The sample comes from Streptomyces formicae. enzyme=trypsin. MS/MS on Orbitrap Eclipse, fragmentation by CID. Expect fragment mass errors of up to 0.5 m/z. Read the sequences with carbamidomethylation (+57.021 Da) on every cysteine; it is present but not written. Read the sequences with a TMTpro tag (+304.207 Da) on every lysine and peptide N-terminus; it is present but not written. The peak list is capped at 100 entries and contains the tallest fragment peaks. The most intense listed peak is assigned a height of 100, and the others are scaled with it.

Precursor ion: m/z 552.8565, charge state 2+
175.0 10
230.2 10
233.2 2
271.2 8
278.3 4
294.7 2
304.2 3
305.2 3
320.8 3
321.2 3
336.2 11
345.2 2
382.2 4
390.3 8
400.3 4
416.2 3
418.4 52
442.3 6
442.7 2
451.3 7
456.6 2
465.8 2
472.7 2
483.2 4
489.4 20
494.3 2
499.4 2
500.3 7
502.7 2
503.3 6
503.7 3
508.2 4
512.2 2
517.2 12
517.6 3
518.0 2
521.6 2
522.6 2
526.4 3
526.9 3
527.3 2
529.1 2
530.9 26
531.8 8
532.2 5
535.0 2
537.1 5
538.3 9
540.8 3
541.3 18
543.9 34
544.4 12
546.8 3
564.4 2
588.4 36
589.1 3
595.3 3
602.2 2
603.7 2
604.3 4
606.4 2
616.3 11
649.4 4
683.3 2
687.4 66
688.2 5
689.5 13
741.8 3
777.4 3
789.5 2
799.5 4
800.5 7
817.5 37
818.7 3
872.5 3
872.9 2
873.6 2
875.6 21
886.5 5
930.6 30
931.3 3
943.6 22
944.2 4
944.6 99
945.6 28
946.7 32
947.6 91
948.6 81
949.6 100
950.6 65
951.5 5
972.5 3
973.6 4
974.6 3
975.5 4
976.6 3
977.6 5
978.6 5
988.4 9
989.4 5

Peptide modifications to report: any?
No, there is none to report.

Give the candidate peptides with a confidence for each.
IAVTQLR
Reliability: high

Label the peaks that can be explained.
y1 175.0
y3 416.2
y4 517.2
y5 616.3
y6 687.4
b1 418.4
b2 489.4
b3 588.4
b4 689.5
b5 817.5
b6 930.6
y2-NH3 271.2
y4-H2O 499.4
y4-NH3 500.3
b5-H2O 799.5
b5-NH3 800.5
a1 390.3
prec-H2O 2+ 543.9
y6 isotope 688.2
b5 isotope 818.7